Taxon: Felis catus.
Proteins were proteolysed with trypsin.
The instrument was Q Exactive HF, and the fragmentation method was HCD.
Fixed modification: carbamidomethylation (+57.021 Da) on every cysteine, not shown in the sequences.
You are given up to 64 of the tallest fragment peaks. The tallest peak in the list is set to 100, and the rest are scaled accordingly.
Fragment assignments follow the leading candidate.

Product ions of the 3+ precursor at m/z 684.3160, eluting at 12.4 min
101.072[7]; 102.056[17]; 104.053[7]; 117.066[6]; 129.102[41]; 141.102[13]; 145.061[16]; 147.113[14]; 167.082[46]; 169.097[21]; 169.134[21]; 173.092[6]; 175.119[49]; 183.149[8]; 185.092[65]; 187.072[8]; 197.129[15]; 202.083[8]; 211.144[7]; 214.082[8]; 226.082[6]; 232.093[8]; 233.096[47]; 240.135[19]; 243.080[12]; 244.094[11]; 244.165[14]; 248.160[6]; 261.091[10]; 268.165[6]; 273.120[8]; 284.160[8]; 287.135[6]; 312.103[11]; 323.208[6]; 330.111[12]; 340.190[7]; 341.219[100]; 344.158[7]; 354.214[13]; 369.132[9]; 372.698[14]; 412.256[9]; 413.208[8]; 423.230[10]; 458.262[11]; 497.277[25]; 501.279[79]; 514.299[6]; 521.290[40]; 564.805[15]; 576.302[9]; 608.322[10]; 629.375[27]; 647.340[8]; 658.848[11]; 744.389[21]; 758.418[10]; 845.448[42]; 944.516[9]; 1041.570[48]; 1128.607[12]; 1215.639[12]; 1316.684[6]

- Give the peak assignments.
  175.119 is y1 +R, 501.279 is y5, 629.375 is y6 +K, 758.418 is y7 +E, 845.448 is y8 +S, 423.230 is y8²⁺, 944.516 is y9 +V, 1041.570 is y10 +P, 521.290 is y10²⁺, 1128.607 is y11 +S, 564.805 is y11²⁺, 1215.639 is y12 +S, 608.322 is y12²⁺, 1316.684 is y13 +T, 658.848 is y13²⁺, 261.091 is b2 +EM, 243.080 is b2-H2O, 330.111 is b3-H2O, 102.056 is a1, 233.096 is a2, 117.066 is SG-CO internal, 141.102 is PA-CO internal, 145.061 is SG internal, 167.082 is SP-H2O internal, 169.097 is PA internal, 169.134 is PV-CO internal, 185.092 is SP internal, 197.129 is PV internal, 202.083 is SN internal, 214.082 is SGS-H2O internal, 226.082 is NE-H2O internal, 232.093 is SGS internal, 240.135 is PAA internal, 244.094 is NE internal, 284.160 is SPV internal, 104.053 is M immonium

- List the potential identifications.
  EMSGSNETSSPVSEKPAASR (99%)

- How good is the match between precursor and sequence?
  The calculated m/z equals 684.3164; accordingly, the error equals -0.6 ppm.

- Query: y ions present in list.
  y1, y5, y6, y7, y8, y9, y10, y11, y12 and y13.

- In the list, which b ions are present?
  b2.